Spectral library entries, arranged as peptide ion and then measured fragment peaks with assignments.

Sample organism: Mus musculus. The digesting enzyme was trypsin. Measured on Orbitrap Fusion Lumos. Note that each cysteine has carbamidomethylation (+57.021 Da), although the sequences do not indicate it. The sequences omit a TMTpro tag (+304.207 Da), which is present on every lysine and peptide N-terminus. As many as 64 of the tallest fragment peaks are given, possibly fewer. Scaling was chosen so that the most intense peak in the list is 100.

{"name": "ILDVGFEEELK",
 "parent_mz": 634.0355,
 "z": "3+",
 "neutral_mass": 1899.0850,
 "masses": [110.071,120.080,136.075,159.091,175.118,177.102,197.128,205.097,213.086,215.138,230.170,231.097,241.081,249.123,259.092,277.118,305.214,323.224,388.287,390.303,401.753,404.282,418.298,448.230,450.316,451.319,505.329,508.341,531.382,548.372,552.366,561.313,564.403,565.364,620.357,645.406,646.408,660.423,662.361,668.440,675.435,691.394,693.445,745.476,774.431,775.444,792.442,797.483,802.498,804.478,822.488,877.496,906.462,921.485,921.571,949.566,951.531,978.542,1005.496,1019.547,1078.609,1106.576,1111.495,1118.614],
 "heights": [7,62,14,5,7,10,5,6,5,5,13,6,15,4,12,9,16,5,7,8,5,11,27,5,5,100,5,6,18,12,7,7,44,5,18,4,68,6,22,8,5,13,16,25,8,17,7,9,90,4,12,5,12,5,10,20,4,4,4,7,8,6,8,5],
 "label": ["","imm. F","","","","int GF-CO","","int GF","","","","int EE-CO","int EE-H2O","int FE-CO","int EE","int FE","cleaved tag","","","a(1)","","","b(1)","","","y(1)","","","b(2)","","","","y(2)","","","","b(3)","","","","y(3)-H2O","","y(3)","b(4)","","","","","b(5)","y(4)-H2O","y(4)","","","","a(6)","b(6)","y(5)","","","","b(7)","","",""]}
Confidence: 0.99

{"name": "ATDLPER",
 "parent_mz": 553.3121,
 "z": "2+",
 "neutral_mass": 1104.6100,
 "masses": [110.071,112.087,116.070,120.081,156.077,157.108,158.092,175.119,183.149,199.107,211.144,226.118,227.102,230.170,244.129,269.124,287.135,304.160,305.214,323.225,341.182,348.256,366.176,376.251,384.187,401.214,436.255,437.207,451.320,454.265,468.277,477.299,496.289,497.271,514.298,520.291,521.325,522.295,522.356,533.325,535.340,550.291,592.326,604.362,605.395,615.345,629.324,675.399,677.414,705.409,858.430,876.453,885.521,886.522,928.457,930.464,931.466,932.471,933.473,945.483,946.483,948.490,950.496,1047.555],
 "heights": [9,3,3,3,6,2,5,47,2,6,3,2,12,11,5,5,4,3,11,2,7,3,5,6,35,20,2,3,5,2,4,3,3,9,100,2,2,3,2,3,6,2,46,2,2,2,3,3,3,12,2,3,3,5,4,3,4,4,8,8,16,34,43,2],
 "label": ["","imm. R-NH3","","","","y(1)-H2O","y(1)-NH3","y(1)","int LP-CO","int PE-CO","int LP","","int PE","","","","y(2)-NH3","y(2)","cleaved tag","","","a(1)","","b(1)","y(3)-NH3","y(3)","","","","","","b(2)","y(4)-H2O","y(4)-NH3","y(4)","","","","","","","","b(3)","","","","y(5)","","a(4)","b(4)","","","","","","","","","","","","","",""]}
Confidence: 0.99